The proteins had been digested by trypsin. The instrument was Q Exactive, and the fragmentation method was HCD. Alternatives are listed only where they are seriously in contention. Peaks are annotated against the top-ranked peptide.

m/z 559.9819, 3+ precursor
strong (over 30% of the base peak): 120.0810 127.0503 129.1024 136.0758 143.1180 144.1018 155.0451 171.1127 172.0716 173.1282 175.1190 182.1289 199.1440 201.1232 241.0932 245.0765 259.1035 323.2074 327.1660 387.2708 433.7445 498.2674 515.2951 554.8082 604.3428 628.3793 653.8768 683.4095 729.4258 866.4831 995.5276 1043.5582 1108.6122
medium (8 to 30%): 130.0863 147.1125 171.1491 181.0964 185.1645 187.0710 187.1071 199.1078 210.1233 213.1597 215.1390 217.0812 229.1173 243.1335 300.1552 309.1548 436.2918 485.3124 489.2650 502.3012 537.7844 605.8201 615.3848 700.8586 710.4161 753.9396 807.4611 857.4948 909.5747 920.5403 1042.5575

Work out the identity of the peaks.
b2-NH3 155.05, int VV-CO 171.15, b2 172.07, int SI-CO 173.13, y1 175.12, int IV-CO 185.16, int VV 199.14, int SI 201.12, int IV 213.16, int IE-CO 215.14, int LD 229.12, b3-H2O 241.09, int IE 243.13, b3 259.10, y3 387.27, y7 2+ 433.74, y8-H2O 2+ 489.27, y8 2+ 498.27, y4 502.30, y9 2+ 554.81, y10 2+ 604.34, y5 615.38, y11 2+ 653.88, b7 683.41, y12 2+ 710.42, y6 729.43, y13 2+ 753.94, y7 866.48, y8 995.53, y9 1108.61

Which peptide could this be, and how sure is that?
GNSIVVIEHNLDVIR
Confidence in the match: fairly confident, 90%
Could also be: GNSVLVIEHNLDVIR, doubtful, 5%
Different peptides fit this precursor.

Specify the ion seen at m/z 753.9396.
m/z 753.9396 is identified as y13 2+, representing the last 13 residues (SIVVIEHNLDVIR), charge 2+.

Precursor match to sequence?
Taking 559.9809 as the calculated m/z, the error equals +1.7 ppm.